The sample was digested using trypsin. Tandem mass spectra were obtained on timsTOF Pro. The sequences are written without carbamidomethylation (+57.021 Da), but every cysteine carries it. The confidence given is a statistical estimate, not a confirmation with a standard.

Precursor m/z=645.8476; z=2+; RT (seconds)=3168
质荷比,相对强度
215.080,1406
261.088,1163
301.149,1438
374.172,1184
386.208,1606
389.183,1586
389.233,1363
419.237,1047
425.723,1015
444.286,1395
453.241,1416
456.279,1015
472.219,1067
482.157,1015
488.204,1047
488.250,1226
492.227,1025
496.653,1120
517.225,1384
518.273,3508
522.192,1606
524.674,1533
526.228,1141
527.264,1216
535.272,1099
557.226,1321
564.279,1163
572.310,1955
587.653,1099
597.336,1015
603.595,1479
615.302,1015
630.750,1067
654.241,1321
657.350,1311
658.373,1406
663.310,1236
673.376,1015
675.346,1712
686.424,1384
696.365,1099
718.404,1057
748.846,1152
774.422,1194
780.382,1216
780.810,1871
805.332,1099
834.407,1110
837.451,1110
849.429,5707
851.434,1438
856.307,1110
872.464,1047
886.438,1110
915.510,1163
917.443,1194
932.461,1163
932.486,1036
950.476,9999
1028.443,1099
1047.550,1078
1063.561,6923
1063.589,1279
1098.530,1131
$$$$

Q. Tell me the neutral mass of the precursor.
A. It is 1289.681 Da, since (m/z − 1.00728) × 2 gives that value.

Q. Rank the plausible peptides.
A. NILTMTVELEK - firm, 99%

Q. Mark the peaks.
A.
389.233 y3
518.273 y4
718.404 y6
849.429 y7
932.486 y8-H2O
950.476 y8
1063.561 y9

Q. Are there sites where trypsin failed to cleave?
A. Missed sites: 0.

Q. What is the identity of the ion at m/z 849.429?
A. The identity of the m/z 849.429 peak is y7: the last 7 residues (MTVELEK), charge 1+.

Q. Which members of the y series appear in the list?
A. y3, y4, y6, y7, y8 and y9.

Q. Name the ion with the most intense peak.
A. m/z 950.476 is assigned as y8, that is, the last 8 residues (TMTVELEK), charge 1+.